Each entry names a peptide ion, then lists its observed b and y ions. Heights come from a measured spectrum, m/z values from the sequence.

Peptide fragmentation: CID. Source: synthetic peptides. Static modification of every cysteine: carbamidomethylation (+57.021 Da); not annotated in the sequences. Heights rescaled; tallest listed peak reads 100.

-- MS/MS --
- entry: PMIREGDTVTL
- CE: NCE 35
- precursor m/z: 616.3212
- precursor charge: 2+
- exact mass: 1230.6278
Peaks
(229.1005,5) "b2";(233.1496,33) "y2";(314.1678,2) "b5 2+";(332.2180,1) "y3";(342.1846,5) "b3"
(400.1920,4) "b7 2+";(445.7325,2) "y8 2+";(450.7158,12) "b8 2+";(498.2857,10) "b4";(500.2500,19) "b9 2+"
(502.2746,5) "y9 2+";(548.2926,2) "y5";(550.7739,100) "b10 2+";(567.7948,3) "y10 2+";(627.3283,1) "b5"
(684.3497,4) "b6";(734.3567,4) "y7";(799.3767,12) "b7";(890.4578,3) "y8";(900.4244,12) "b8"
(999.4928,69) "b9";(1003.5419,7) "y9";(1100.5405,3) "b10";(1134.5823,1) "y10"

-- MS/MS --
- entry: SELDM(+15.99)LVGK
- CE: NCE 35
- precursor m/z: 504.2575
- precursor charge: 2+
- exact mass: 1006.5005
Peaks
(204.1343,26) "y2";(217.0819,38) "b2";(303.2027,9) "y3";(330.1660,8) "b3";(396.2202,18) "y7 2+"
(416.2867,4) "y4";(445.1929,4) "b4";(460.7415,3) "y8 2+";(563.3221,7) "y5";(592.2283,3) "b5"
(678.3491,38) "y6";(705.3124,7) "b6";(791.4332,100) "y7";(804.3808,33) "b7";(861.4022,4) "b8"

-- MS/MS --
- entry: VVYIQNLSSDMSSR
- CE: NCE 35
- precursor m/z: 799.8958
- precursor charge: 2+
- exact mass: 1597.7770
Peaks
(262.1510,2) "y2";(349.1830,7) "y3";(362.2074,20) "b3";(475.2915,13) "b4";(480.2235,13) "y4"
(562.7537,4) "y10 2+";(595.2504,14) "y5";(603.3501,13) "b5";(619.2957,6) "y11 2+";(682.2825,68) "y6"
(700.8274,100) "y12 2+";(717.3930,13) "b6";(750.3616,8) "y13 2+";(769.3145,69) "y7";(830.4771,22) "b7"
(882.3986,28) "y8";(917.5091,24) "b8";(996.4415,54) "y9";(1004.5411,5) "b9";(1119.5681,6) "b10"
(1124.5001,49) "y10";(1237.5841,21) "y11";(1250.6085,11) "b11";(1337.6406,7) "b12";(1400.6475,13) "y12"
(1424.6726,4) "b13"

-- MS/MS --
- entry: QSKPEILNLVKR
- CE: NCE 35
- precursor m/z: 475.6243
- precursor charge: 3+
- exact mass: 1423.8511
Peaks
(175.1190,17) "y1";(201.6448,3) "y3 2+";(258.1868,6) "y4 2+";(303.2139,17) "y2";(315.2083,19) "y5 2+"
(371.7503,22) "y6 2+";(398.7318,6) "b7 2+";(402.2823,50) "y3";(428.2924,28) "y7 2+";(455.7533,8) "b8 2+"
(492.8137,6) "y8 2+";(515.3664,28) "y4";(541.3400,100) "y9 2+";(605.3875,28) "y10 2+";(625.8770,3) "b11 2+"
(629.4093,64) "y5";(648.9036,6) "y11 2+";(742.4934,14) "y6"

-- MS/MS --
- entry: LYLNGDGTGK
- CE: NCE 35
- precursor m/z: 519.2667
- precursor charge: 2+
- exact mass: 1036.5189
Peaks
(204.1343,1) "y2";(277.1547,49) "b2";(362.2034,4) "y4";(381.1931,4) "y8 2+";(390.2387,13) "b3"
(462.7247,9) "y9 2+";(477.2303,3) "y5";(504.2816,8) "b4";(534.2518,16) "y6";(561.3031,1) "b5"
(648.2947,36) "y7";(676.3301,2) "b6";(761.3788,100) "y8";(834.3992,1) "b8";(891.4207,3) "b9"
(924.4421,7) "y9"

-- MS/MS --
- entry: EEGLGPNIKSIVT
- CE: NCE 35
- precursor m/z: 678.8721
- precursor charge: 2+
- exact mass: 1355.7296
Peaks
(219.1339,7) "y2";(259.0925,2) "b2";(316.1139,3) "b3";(419.2500,2) "y4";(429.1980,9) "b4"
(436.2660,2) "y8 2+";(464.7767,1) "y9 2+";(469.7507,2) "b9 2+";(486.2195,4) "b5";(513.2667,4) "b10 2+"
(521.3188,2) "y10 2+";(547.3450,28) "y5";(549.8295,6) "y11 2+";(569.8088,11) "b11 2+";(614.3508,3) "y12 2+"
(619.3430,100) "b12 2+";(660.4291,29) "y6";(697.3151,6) "b7";(774.4720,5) "y7";(810.3992,20) "b8"
(871.5247,18) "y8";(928.5462,29) "y9";(938.4942,5) "b9";(1025.5262,3) "b10";(1041.6302,3) "y10"
(1098.6517,5) "y11";(1138.6102,35) "b11";(1237.6787,4) "b12"

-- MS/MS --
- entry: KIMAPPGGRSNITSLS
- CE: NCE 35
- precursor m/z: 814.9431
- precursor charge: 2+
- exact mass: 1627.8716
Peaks
(373.2268,2) "b3";(444.2639,17) "b4";(496.2620,2) "y10 2+";(541.3167,4) "b5";(555.2979,2) "b11 2+"
(593.3148,20) "y12 2+";(611.8399,8) "b12 2+";(628.8333,3) "y13 2+";(638.3694,2) "b6";(662.3637,10) "b13 2+"
(694.3536,3) "y14 2+";(695.3909,2) "b7";(705.8798,8) "b14 2+";(721.3727,1) "y7";(750.8956,4) "y15 2+"
(752.4124,3) "b8";(762.4218,73) "b15 2+";(908.5135,1) "b9";(934.4952,2) "y9";(991.5167,5) "y10"
(1088.5695,13) "y11";(1109.5884,2) "b11";(1185.6222,100) "y12";(1222.6725,3) "b12";(1256.6593,16) "y13"
(1387.6998,14) "y14";(1500.7839,4) "y15"

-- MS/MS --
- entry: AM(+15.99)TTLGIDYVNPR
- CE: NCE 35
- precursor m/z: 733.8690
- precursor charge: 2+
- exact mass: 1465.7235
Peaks
(219.0798,1) "b2";(272.1717,18) "y2";(320.1275,3) "b3";(386.2146,36) "y3";(421.1751,3) "b4"
(485.2831,13) "y4";(534.2592,16) "b5";(591.2807,4) "b6";(624.8328,4) "y11 2+";(648.3464,19) "y5"
(698.3505,2) "y12 2+";(704.3647,23) "b7";(763.3734,71) "y6";(819.3917,9) "b8";(876.4574,18) "y7"
(933.4789,100) "y8";(982.4550,6) "b9";(1046.5629,23) "y9";(1081.5234,29) "b10";(1147.6106,12) "y10"
(1195.5664,28) "b11";(1248.6583,17) "y11"

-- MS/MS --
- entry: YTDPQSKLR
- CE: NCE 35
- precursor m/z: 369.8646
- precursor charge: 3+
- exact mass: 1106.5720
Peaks
(175.1190,2) "y1";(252.1686,1) "y4 2+";(265.1183,18) "b2";(288.2030,2) "y2";(316.1979,3) "y5 2+"
(364.7243,26) "y6 2+";(380.1452,11) "b3";(416.2980,2) "y3";(422.2378,84) "y7 2+";(472.7616,100) "y8 2+"
(503.3300,20) "y4";(631.3886,3) "y5"

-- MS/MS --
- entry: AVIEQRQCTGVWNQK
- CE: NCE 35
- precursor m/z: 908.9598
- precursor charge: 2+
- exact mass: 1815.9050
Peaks
(275.1714,2) "y2";(284.1969,4) "b3";(389.2143,12) "y3";(413.2395,4) "b4";(496.7346,1) "y8 2+"
(541.2980,8) "b5";(572.2824,2) "b10 2+";(575.2936,34) "y4";(621.8166,2) "b11 2+";(674.3621,6) "y5"
(697.3992,15) "b6";(702.8437,35) "y11 2+";(714.8563,6) "b12 2+";(731.3835,15) "y6";(767.3650,12) "y12 2+"
(771.8777,6) "b13 2+";(823.9070,23) "y13 2+";(825.4577,18) "b7";(832.4312,13) "y7";(835.9070,18) "b14 2+"
(873.4412,4) "y14 2+";(985.4884,18) "b8";(992.4619,9) "y8";(1086.5360,21) "b9";(1120.5204,5) "y9"
(1143.5575,12) "b10";(1242.6260,100) "b11";(1276.6215,7) "y10";(1404.6801,4) "y11";(1428.7052,39) "b12"
(1533.7227,3) "y12";(1542.7482,19) "b13";(1670.8068,5) "b14"

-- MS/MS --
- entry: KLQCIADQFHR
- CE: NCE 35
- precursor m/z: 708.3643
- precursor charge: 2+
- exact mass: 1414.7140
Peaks
(242.1863,5) "b2";(312.1779,10) "y2";(357.7020,2) "b6 2+";(370.2449,4) "b3";(387.1881,2) "y6 2+"
(443.7301,2) "y7 2+";(459.2463,13) "y3";(479.2448,1) "b8 2+";(523.7454,3) "y8 2+";(530.2755,7) "b4"
(552.7789,6) "b9 2+";(587.3049,100) "y4";(621.3084,2) "b10 2+";(643.3596,14) "b5";(644.3168,55) "y10 2+"
(702.3318,17) "y5";(714.3967,1) "b6";(773.3689,55) "y6";(829.4236,65) "b7";(886.4530,22) "y7"
(957.4822,4) "b8";(1046.4836,35) "y8";(1104.5507,6) "b9";(1174.5422,15) "y9";(1241.6095,18) "b10"
(1287.6262,13) "y10"

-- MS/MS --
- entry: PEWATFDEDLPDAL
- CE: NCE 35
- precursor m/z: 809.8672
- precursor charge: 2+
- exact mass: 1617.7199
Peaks
(413.1819,3) "b3";(415.2187,70) "y4";(484.2191,9) "b4";(528.3028,14) "y5";(585.2667,7) "b5"
(643.3297,6) "y6";(732.3351,23) "b6";(772.3723,8) "y7";(847.3621,9) "b7";(887.3993,18) "y8"
(976.4047,11) "b8";(1034.4677,8) "y9";(1091.4316,16) "b9";(1135.5154,11) "y10";(1204.5157,100) "b10"
(1206.5525,29) "y11";(1416.5955,3) "b12";(1487.6326,2) "b13"

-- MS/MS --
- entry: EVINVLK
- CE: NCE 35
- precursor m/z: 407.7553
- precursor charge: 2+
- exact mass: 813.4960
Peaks
(147.1128,39) "y1";(229.1183,5) "b2";(237.1577,1) "y4 2+";(260.1969,50) "y2";(293.6998,39) "y5 2+"
(342.2024,2) "b3";(343.2340,8) "y6 2+";(359.2653,34) "y3";(456.2453,6) "b4";(473.3082,100) "y4"
(555.3137,17) "b5";(586.3923,41) "y5";(668.3978,17) "b6";(685.4607,3) "y6"

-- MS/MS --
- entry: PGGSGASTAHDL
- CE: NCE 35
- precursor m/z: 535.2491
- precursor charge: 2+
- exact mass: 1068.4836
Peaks
(155.0815,2) "b2";(212.1030,4) "b3";(247.1288,4) "y2";(299.1350,6) "b4";(356.1565,2) "b5"
(384.1878,16) "y3";(412.1883,34) "b10 2+";(427.1936,10) "b6";(429.7012,1) "y9 2+";(455.2249,9) "y4"
(458.2120,3) "y10 2+";(469.7018,100) "b11 2+";(486.7227,2) "y11 2+";(514.2256,4) "b7";(556.2725,8) "y5"
(615.2733,2) "b8";(643.3046,24) "y6";(686.3104,7) "b9";(714.3417,8) "y7";(771.3632,16) "y8"
(823.3693,10) "b10";(858.3952,5) "y9";(915.4166,16) "y10";(972.4381,17) "y11"